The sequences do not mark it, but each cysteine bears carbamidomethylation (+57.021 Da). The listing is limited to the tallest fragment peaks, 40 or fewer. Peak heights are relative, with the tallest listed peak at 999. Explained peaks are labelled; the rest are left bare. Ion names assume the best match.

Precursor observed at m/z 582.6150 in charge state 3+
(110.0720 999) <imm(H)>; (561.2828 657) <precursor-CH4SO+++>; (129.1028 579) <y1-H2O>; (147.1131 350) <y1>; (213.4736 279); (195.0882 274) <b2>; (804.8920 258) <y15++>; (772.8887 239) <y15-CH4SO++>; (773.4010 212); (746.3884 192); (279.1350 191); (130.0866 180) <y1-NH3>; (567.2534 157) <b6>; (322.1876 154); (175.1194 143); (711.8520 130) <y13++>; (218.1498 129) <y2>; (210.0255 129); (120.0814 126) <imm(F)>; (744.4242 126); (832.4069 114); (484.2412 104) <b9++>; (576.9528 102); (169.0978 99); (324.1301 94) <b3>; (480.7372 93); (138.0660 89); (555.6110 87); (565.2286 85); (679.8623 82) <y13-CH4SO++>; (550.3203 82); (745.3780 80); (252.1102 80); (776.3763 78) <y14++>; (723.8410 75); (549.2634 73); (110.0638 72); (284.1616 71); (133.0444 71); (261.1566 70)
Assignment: HGETAAPFRPETSM[Oxidation]AK (confidence 0.65); alternatively HGETAAPFRP[Oxidation]ETSMAK (confidence 0.20)
Too few site-determining ions to place the modification firmly.
Precursor neutral mass: 1744.823 Da

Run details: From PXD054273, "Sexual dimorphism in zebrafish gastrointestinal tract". The sample material stems from Danio rerio. Experimental condition: material: gastrointestinal tract. Peptides were produced with trypsin as the protease. MS/MS on Q Exactive HF, fragmentation by HCD.